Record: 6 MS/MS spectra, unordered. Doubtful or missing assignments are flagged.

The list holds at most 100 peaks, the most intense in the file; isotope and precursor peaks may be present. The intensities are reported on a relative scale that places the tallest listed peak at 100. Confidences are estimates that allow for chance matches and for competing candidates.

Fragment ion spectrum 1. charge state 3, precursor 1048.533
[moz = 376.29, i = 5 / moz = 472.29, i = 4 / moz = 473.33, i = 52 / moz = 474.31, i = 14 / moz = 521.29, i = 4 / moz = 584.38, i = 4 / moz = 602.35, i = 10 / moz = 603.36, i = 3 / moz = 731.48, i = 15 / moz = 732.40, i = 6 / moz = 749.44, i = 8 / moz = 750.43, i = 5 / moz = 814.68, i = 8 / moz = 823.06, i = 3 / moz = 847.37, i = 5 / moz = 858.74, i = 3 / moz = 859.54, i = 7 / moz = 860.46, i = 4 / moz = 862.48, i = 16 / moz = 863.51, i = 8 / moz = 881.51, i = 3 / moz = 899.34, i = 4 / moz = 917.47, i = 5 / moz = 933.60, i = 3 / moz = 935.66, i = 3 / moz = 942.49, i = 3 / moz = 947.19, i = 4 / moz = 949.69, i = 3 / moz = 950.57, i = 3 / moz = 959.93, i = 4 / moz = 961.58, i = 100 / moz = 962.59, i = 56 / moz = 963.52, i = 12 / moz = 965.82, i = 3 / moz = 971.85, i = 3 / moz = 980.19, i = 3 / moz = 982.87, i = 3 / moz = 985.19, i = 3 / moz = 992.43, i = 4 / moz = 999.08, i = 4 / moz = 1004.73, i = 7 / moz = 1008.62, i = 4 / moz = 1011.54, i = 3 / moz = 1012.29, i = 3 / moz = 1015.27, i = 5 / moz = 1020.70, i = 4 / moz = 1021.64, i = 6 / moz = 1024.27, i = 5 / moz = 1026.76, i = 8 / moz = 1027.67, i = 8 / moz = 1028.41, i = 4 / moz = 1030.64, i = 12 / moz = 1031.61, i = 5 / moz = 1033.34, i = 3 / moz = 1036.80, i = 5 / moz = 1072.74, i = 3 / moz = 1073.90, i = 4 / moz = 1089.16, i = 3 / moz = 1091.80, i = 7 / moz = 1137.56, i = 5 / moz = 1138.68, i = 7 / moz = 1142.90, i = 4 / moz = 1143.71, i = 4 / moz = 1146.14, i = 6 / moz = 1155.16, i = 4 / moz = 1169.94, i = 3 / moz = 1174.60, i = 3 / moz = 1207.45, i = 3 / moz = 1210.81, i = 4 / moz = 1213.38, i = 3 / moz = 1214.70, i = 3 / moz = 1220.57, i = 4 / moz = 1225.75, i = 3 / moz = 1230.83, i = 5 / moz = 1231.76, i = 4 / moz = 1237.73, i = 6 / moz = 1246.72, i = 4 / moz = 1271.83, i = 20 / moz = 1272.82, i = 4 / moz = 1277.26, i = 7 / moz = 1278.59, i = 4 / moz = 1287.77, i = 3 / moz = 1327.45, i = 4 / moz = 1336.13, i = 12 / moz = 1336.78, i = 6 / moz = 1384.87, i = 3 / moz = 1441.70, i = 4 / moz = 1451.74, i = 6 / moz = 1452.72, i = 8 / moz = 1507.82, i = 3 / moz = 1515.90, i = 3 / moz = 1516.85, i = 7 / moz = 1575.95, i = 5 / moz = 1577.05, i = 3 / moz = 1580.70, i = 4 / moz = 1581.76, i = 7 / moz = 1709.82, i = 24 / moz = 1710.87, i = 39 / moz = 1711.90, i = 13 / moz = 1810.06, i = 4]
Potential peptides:
#1 [TMT6plex]-STMTVLVPTAFEWFEEWQEEPK[TMT6plex] selected as M+1, probability 98%
Chemical formula: C141[13C]8H218N28[15N]2O42S
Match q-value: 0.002
Peak labels:
* 376.29 = y1
* 473.33 = y2
* 474.31 = y2 iso1
* 521.29 = a3
* 584.38 = y3-H2O
* 602.35 = y3
* 603.36 = y3 iso1
* 731.48 = y4
* 732.40 = y4 iso1
* 749.44 = b5
* 750.43 = b5 iso1
* 859.54 = y5
* 860.46 = y5 iso1
* 862.48 = b6
* 863.51 = b6 iso1
* 961.58 = b7
* 962.59 = b7 iso1
* 1027.67 = y6-H2O
* 1030.64 = a8
* 1174.60 = y7
* 1230.83 = b10
* 1231.76 = b10 iso1
* 1336.13 = b20++

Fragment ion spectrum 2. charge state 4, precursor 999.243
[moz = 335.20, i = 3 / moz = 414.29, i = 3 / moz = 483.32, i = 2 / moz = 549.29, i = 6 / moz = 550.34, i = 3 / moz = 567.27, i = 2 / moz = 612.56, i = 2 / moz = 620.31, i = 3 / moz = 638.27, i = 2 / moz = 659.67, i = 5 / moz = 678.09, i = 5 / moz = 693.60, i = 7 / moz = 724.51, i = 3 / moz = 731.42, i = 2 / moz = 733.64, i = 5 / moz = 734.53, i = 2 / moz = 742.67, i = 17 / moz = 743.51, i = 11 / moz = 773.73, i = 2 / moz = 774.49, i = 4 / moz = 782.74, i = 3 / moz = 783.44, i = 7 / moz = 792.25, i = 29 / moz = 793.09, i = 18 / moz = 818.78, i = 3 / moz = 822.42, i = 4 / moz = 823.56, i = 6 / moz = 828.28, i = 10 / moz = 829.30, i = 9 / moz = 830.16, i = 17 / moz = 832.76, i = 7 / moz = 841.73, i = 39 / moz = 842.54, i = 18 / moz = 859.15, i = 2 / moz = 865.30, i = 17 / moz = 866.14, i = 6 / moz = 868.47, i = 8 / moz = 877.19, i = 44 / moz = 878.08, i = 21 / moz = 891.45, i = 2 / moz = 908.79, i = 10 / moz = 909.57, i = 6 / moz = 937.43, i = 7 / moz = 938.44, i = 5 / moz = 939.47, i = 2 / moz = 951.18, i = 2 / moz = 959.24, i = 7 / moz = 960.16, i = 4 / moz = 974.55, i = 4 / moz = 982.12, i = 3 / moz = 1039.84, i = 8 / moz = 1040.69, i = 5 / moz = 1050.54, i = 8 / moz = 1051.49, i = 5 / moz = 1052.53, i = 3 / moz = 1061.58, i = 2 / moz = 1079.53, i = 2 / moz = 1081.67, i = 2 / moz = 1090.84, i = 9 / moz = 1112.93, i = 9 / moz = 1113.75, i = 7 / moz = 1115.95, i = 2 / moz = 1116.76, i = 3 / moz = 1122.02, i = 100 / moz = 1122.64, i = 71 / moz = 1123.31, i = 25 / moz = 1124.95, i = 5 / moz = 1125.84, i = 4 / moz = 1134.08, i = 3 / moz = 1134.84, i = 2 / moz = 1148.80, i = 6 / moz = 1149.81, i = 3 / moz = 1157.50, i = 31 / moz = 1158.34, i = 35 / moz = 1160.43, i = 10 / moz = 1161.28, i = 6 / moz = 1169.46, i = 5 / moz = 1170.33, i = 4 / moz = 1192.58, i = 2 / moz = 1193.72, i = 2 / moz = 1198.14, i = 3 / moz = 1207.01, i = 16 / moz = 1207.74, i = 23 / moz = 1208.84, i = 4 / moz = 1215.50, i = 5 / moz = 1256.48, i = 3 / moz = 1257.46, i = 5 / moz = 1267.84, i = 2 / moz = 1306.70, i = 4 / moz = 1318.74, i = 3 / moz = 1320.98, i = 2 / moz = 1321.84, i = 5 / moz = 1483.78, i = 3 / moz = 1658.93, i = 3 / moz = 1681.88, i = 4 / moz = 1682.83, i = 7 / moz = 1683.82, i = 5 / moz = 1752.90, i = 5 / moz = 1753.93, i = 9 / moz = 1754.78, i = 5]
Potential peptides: no reliable match

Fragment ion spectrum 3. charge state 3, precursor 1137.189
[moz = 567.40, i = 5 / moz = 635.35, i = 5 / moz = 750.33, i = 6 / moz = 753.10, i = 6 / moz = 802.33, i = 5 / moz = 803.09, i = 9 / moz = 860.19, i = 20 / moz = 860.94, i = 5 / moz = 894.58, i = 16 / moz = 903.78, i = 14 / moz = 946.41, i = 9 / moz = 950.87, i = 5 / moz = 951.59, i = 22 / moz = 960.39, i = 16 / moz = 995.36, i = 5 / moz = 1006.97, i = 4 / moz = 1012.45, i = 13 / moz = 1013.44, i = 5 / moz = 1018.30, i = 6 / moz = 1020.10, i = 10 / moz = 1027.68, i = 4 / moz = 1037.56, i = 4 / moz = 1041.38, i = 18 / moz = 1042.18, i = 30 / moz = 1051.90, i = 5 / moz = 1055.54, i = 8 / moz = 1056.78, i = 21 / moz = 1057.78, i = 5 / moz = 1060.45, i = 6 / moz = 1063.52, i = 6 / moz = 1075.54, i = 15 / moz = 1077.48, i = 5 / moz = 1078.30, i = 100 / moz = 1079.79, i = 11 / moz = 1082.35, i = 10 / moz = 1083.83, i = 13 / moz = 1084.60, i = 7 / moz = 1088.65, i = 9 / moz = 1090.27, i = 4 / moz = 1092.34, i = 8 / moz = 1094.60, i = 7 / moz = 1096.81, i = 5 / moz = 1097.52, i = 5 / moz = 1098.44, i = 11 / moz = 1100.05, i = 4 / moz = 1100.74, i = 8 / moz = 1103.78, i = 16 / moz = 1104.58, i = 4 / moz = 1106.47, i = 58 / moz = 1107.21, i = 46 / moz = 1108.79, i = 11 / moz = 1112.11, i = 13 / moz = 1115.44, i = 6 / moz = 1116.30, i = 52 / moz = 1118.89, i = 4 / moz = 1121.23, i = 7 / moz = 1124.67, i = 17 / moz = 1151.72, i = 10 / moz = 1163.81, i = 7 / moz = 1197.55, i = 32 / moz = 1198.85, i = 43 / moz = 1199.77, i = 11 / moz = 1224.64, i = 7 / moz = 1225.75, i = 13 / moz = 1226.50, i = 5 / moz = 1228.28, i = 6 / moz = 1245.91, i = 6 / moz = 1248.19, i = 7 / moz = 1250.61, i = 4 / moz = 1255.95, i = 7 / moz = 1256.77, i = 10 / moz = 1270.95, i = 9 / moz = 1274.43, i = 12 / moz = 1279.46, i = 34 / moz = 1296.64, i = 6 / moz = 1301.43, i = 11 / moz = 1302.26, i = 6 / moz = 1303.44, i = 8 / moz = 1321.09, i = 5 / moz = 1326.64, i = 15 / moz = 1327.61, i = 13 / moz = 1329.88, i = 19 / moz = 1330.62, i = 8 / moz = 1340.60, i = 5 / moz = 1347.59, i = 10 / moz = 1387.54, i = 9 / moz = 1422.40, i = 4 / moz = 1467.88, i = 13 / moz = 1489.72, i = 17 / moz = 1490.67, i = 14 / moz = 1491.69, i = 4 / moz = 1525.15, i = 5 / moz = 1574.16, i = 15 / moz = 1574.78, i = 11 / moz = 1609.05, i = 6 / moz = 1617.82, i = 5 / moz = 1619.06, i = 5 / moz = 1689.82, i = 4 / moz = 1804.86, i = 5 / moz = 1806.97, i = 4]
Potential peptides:
#1 [TMT6plex]-HSLSTLGSAN[Deamidated]C[Carbamidomethyl]FVDSLYEGQDFDC[Carbamidomethyl]NVSR selected as M+1, probability 90%
Chemical formula: C141[13C]4H219N38[15N]O52S2
Peak labels:
* 567.40 = b3
* 635.35 = y5
* 750.33 = y6
* 803.09 = b13++
* 951.59 = b16-H2O++
* 960.39 = b16++
* 1012.45 = y8
* 1013.44 = y8 iso1
* 1042.18 = b17++
* 1083.83 = b9
* 1163.81 = y19++
* 1197.55 = y10
* 1198.85 = b10 or y20++
* 1256.77 = b21++
* 1270.95 = y22++
* 1326.64 = y11
* 1387.54 = b23++
* 1467.88 = b24++
* 1489.72 = y12
* 1490.67 = y12 iso1
* 1574.16 = b26++
* 1617.82 = b27++
* 1689.82 = y14
* 1804.86 = y15
* 1806.97 = b15

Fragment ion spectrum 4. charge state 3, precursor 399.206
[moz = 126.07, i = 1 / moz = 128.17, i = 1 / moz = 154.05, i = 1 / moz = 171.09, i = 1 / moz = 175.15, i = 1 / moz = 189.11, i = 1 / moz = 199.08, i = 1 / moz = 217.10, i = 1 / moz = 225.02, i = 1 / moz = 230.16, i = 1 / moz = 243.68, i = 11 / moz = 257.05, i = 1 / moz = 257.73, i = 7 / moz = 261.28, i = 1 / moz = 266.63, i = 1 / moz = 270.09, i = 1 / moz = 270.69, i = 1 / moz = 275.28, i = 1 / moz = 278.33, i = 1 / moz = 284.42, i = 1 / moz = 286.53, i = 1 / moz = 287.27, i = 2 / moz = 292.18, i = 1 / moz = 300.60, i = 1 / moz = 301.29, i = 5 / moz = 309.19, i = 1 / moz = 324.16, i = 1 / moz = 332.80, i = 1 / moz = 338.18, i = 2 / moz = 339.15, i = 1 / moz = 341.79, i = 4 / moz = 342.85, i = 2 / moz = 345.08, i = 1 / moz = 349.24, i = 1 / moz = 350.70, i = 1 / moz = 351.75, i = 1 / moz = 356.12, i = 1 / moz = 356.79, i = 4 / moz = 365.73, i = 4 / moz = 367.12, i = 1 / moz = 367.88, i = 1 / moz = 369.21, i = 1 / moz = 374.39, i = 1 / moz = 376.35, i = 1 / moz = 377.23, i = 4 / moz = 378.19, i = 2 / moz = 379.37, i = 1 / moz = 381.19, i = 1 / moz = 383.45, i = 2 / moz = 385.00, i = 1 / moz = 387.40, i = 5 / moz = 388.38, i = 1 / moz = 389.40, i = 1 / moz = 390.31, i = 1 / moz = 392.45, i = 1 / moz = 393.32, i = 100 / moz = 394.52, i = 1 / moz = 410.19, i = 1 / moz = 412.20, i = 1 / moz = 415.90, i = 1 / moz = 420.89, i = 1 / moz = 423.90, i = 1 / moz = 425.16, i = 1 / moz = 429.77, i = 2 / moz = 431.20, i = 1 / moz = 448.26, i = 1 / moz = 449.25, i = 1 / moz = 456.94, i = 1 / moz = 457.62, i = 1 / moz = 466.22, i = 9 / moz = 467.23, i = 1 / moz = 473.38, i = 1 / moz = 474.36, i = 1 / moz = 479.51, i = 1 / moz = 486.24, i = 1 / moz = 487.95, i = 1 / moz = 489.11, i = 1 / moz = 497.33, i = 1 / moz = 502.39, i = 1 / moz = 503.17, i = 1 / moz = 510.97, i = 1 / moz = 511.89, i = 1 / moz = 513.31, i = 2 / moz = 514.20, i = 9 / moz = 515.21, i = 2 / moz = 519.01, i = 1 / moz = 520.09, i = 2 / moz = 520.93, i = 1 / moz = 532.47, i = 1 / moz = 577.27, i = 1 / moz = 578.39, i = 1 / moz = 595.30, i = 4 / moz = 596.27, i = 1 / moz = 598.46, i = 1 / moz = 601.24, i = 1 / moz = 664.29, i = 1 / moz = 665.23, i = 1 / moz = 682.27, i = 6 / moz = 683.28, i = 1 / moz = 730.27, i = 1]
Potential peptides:
#1 [TMT6plex]-FHSEQYR, probability 99%
Chemical formula: C51[13C]4H79N14[15N]O15
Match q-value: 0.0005
Cleavage: one end was not made by the enzyme
Peak labels:
* 257.73 = b2++
* 301.29 = b3++
* 341.79 = y5++
* 356.79 = b4-H2O++
* 365.73 = b4++
* 377.23 = b1
* 393.32 = parent-H2O+++
* 466.22 = y3
* 467.23 = y3 iso1
* 514.20 = b2
* 515.21 = b2 iso1
* 595.30 = y4
* 596.27 = y4 iso1
* 682.27 = y5
* 683.28 = y5 iso1

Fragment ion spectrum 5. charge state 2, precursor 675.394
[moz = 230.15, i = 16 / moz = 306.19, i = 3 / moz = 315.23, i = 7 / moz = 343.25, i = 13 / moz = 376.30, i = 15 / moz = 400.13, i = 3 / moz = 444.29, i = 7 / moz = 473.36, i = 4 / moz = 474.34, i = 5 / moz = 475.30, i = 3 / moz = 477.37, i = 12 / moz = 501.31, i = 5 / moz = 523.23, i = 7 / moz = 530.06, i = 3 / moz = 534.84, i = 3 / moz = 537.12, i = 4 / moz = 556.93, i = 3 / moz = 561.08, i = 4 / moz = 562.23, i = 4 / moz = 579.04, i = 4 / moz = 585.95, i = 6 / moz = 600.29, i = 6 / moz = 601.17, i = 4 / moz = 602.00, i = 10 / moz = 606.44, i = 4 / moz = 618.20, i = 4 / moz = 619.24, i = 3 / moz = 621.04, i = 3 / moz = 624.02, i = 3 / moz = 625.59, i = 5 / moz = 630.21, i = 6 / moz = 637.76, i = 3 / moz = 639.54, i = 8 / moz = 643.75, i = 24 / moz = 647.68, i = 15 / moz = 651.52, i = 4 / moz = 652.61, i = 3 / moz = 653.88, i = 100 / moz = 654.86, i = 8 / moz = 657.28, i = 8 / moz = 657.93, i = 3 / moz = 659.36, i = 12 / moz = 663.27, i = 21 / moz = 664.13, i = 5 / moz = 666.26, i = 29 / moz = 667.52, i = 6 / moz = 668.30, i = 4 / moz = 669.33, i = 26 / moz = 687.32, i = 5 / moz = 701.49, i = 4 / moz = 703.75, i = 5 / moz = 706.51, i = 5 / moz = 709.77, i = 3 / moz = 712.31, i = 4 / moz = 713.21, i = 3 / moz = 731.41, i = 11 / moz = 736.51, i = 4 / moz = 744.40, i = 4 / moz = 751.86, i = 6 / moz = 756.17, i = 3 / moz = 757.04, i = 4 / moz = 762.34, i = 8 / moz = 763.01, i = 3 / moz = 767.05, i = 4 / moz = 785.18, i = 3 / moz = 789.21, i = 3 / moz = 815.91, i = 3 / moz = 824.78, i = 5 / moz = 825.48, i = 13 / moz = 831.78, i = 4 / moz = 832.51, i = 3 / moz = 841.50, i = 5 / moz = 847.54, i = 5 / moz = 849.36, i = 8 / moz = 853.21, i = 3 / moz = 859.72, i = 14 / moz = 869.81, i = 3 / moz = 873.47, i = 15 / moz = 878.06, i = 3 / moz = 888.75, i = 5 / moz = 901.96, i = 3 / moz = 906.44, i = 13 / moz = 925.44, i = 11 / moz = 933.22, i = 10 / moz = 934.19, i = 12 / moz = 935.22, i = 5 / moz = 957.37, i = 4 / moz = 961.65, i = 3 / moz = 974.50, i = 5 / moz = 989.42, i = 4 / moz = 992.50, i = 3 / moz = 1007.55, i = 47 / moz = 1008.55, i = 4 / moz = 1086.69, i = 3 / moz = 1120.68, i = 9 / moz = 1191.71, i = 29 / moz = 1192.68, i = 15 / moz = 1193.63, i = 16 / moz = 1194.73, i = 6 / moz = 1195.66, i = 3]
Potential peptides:
#1 [TMT6plex]-ITGWGETK[TMT6plex], probability 99%
Chemical formula: C56[13C]8H102N12[15N]2O17
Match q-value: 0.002
Cleavage: one end was not made by the enzyme
Peak labels:
* 315.23 = a1
* 343.25 = b1
* 376.30 = y1
* 444.29 = b2
* 473.36 = a3
* 477.37 = y2
* 501.31 = b3
* 606.44 = y3
* 663.27 = y4
* 664.13 = y4 iso1
* 666.26 = parent-H2O++
* 669.33 = b4-H2O
* 687.32 = b4
* 744.40 = b5
* 873.47 = b6
* 906.44 = y6
* 974.50 = b7
* 1007.55 = y7
* 1008.55 = y7 iso1

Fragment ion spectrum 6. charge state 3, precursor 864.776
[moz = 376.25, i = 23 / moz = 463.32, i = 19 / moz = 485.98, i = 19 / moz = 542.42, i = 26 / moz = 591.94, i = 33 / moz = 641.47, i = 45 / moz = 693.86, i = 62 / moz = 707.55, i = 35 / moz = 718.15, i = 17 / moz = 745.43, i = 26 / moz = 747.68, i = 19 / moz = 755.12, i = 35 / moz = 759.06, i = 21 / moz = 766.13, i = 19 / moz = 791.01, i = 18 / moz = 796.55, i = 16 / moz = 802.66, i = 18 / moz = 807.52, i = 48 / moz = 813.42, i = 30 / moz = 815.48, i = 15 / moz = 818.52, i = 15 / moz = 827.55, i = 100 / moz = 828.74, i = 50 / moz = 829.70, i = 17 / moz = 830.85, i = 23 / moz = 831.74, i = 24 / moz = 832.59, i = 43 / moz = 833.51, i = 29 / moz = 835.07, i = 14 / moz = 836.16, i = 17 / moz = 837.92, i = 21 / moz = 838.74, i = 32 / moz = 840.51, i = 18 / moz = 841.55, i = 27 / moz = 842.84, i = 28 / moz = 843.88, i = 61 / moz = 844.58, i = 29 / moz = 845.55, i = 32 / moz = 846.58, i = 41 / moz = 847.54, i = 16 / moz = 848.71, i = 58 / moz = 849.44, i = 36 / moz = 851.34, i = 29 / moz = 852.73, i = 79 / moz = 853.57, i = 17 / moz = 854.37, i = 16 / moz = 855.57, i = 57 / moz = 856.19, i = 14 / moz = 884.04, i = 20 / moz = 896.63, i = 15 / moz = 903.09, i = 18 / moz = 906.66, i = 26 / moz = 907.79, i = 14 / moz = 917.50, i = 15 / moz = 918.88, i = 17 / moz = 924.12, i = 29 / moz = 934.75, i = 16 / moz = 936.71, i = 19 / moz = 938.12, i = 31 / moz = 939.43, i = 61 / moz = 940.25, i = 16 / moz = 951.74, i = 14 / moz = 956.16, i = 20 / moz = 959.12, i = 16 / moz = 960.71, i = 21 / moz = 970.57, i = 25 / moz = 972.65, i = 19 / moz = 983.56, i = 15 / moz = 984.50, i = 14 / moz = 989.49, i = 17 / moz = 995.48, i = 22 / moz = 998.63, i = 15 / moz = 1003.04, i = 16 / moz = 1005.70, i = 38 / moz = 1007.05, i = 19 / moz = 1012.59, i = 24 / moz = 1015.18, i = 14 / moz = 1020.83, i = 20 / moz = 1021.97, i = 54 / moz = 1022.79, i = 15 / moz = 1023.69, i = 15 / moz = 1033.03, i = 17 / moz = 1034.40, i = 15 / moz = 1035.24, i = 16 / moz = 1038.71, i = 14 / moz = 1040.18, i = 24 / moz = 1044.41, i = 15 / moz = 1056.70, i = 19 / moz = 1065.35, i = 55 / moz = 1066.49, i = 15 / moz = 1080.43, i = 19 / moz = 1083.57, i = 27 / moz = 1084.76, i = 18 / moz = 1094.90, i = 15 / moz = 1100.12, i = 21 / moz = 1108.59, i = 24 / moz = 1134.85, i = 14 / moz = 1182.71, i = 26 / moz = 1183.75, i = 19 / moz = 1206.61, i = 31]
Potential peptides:
#1 [TMT6plex]-TFTYEVIVVDDGSEDQTSK[TMT6plex] selected as M+1, probability 99%
Chemical formula: C108[13C]8H181N23[15N]2O41
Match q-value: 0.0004
Peak labels:
* 376.25 = y1
* 463.32 = y2
* 641.47 = b9++
* 755.12 = y12++
* 807.52 = y5
* 970.57 = b6
* 1005.70 = b16-H2O++
* 1007.05 = y16++
* 1065.35 = b17++
* 1080.43 = y8
* 1083.57 = b7
* 1084.76 = b7 iso1
* 1108.59 = b18++
* 1182.71 = b8
* 1183.75 = b8 iso1

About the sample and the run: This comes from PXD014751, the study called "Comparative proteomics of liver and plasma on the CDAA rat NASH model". The sample is from Rattus norvegicus. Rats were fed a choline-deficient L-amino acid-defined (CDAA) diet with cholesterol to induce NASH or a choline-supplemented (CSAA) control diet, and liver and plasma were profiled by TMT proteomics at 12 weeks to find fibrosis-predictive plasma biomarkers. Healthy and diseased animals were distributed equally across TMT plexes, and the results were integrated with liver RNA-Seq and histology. Conditions of this sample: strain: Han Wistar (RjHan:WI); time: 12 weeks on diet; diet: CDAA and CSAA animals mixed in one TMT plex. Enzymatic digestion was performed using trypsin. The spectra come from Orbitrap Fusion Lumos, and fragmentation was by CID. The fragment scans are low resolution (about ±0.5 m/z).